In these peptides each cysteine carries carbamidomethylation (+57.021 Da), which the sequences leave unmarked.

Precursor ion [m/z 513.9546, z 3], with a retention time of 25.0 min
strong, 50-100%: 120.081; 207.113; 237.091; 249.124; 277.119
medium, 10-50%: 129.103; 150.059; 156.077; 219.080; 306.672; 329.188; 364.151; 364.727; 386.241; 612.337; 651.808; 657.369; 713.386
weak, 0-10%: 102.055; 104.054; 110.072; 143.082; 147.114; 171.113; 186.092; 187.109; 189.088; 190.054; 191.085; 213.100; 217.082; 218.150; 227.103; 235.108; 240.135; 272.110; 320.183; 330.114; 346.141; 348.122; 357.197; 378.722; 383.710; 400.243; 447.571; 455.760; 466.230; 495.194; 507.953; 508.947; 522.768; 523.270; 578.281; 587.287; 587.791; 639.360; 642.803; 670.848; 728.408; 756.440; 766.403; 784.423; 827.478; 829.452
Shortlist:
- RKVSADVATPEPAAK (0.99)
Formula: C66H114N20O22
Monoisotopic mass: 1538.8417 Da
Precursor mass error: +0.2 ppm
Protein match: Uncharacterized protein (AXG93_4486s1110, A0A176W938)
Protein positions: 433-447
Neutral mass: 1538.842 Da
Order not shown by the fragments: R1-D6, P10-E11, P12-A13
Fragment annotation: 102.055 imm. E, 129.103 y1-H2O, 147.114 y1, 218.150 y2, 240.135 internal-PAA, 306.672 y6 2+, 320.183 b6-H2O 2+, 329.188 b6 2+, 357.197 y7 2+, 378.722 b7 2+, 383.710 y8-H2O 2+, 386.241 y4, 455.760 b9-H2O 2+, 466.230 internal-PEPAA, 507.953 precursor-H2O 3+, 612.337 y6, 639.360 b6-H2O, 657.369 b6, 713.386 y7, 756.440 b7, 766.403 y8-H2O, 784.423 y8, 827.478 b8

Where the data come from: The specimen is from Marchantia polymorpha. The digesting enzyme was trypsin. Acquisition: HCD on Q Exactive.